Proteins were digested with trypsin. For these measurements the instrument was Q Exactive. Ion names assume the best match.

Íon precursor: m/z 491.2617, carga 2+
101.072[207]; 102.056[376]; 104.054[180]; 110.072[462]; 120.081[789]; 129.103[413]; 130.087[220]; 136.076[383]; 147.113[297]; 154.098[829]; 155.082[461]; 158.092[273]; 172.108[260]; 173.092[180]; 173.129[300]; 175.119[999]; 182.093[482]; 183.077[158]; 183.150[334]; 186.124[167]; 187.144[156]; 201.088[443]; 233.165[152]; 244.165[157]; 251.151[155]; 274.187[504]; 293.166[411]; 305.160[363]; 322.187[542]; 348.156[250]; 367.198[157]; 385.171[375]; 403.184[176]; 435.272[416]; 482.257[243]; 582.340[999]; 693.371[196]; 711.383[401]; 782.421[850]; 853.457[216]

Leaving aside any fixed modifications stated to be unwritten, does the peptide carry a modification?
No, none.

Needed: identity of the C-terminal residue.
R (arginine).

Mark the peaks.
a_1 101.072, immonium E 102.056, immonium F 120.081, y_1-NH3 158.092, a_2 172.108, internal-AE-CO 173.092, y_1 175.119, b_2-H2O 182.093, b_2-NH3 183.077, internal-AE 201.088, y_2-NH3 305.160, y_2 322.187, internal-AEF 348.156, y_3 435.272, prec-H2O²⁺ 482.257, y_4 582.340, y_5-H2O 693.371, y_5 711.383, y_6 782.421, y_7 853.457

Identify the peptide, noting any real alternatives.
QAAEFIFR
ID confidence: 0.99
Lower-ranked matches: none close

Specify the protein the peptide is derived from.
Smr domain-containing protein (NCU00303, Q7RZR1), residues 78 to 85.

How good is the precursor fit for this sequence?
That is an error of +0.9 ppm, since the calculated m/z is 491.2613.